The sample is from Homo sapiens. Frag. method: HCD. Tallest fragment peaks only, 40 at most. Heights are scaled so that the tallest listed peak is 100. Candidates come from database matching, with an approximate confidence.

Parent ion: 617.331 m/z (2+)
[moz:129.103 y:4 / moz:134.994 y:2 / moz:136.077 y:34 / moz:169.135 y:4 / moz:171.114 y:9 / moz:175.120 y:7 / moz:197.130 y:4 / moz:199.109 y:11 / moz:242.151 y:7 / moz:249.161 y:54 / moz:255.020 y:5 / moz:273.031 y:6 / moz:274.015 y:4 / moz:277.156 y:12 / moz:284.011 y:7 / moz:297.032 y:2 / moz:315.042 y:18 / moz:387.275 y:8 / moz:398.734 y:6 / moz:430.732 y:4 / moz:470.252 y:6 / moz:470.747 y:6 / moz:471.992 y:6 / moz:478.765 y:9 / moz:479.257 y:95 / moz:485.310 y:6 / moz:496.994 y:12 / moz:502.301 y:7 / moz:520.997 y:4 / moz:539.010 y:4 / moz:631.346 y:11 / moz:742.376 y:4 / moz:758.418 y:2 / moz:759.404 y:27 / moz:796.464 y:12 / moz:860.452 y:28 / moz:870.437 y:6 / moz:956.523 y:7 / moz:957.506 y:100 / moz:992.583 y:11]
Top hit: YIPTQQ(deam)DVLR (confidence 50%) or YLPTQQ(deam)DVLR (confidence 50%)
The sequence fits with Ile and with Leu.
Peak annotations, assuming the first: 175.120 -> y1 | 387.275 -> y3 | 502.301 -> y4 | 631.346 -> y5 | 759.404 -> y6 | 860.452 -> y7 | 430.732 -> y7^2 | 957.506 -> y8 | 479.257 -> y8^2 | 277.156 -> b2 | 742.376 -> y6-NH3 | 470.252 -> y8-H2O^2 | 470.747 -> y8-NH3^2 | 249.161 -> a2 | 171.114 -> PT-CO internal | 199.109 -> PT internal | 136.077 -> imm Y